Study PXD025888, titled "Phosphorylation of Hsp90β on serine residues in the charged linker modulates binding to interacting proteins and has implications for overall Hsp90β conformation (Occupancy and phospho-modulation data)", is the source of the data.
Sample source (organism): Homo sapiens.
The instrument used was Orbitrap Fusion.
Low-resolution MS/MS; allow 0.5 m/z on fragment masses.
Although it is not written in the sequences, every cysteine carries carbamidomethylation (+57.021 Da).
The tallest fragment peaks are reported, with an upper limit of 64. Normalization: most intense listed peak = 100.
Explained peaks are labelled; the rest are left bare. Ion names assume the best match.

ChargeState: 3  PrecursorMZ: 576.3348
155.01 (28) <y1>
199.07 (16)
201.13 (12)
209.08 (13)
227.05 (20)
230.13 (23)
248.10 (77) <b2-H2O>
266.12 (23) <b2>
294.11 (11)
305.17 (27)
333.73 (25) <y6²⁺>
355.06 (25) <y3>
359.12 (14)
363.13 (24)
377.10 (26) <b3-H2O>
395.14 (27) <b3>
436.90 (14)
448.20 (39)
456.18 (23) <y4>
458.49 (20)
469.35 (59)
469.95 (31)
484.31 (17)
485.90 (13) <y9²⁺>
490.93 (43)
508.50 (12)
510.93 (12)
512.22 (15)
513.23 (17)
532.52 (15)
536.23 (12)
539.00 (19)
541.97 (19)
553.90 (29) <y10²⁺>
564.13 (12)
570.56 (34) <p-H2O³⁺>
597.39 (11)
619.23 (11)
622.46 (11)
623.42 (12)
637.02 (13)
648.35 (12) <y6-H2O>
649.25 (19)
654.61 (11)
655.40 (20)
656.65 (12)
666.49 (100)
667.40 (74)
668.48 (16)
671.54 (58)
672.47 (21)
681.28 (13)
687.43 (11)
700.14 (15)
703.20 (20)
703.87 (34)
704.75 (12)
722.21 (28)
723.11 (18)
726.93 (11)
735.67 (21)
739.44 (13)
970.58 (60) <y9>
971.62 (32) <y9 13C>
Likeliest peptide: EK(+8.01)EPEK(+8.01)PAK(+8.01)PLTAEK(+8.01) [secure]
PTMs: a heavy SILAC label on K2, a heavy SILAC label on K6, a heavy SILAC label on K9 and a heavy SILAC label on K15 | Chemical formula: C51[13C]24H127N11[15N]8O25 | Calculated mass: 1725.9818 Da | Cleavages seen: 8 of 14 | Protein match: Stromal membrane-associated protein 1 (SMAP1, Q8IYB5) | Residues: 178-192 | Measured neutral mass: 1725.983 Da | Order not fixed by the main ion series: E1-K2, P4-E5, P7-K9, P10-L11, A13-E14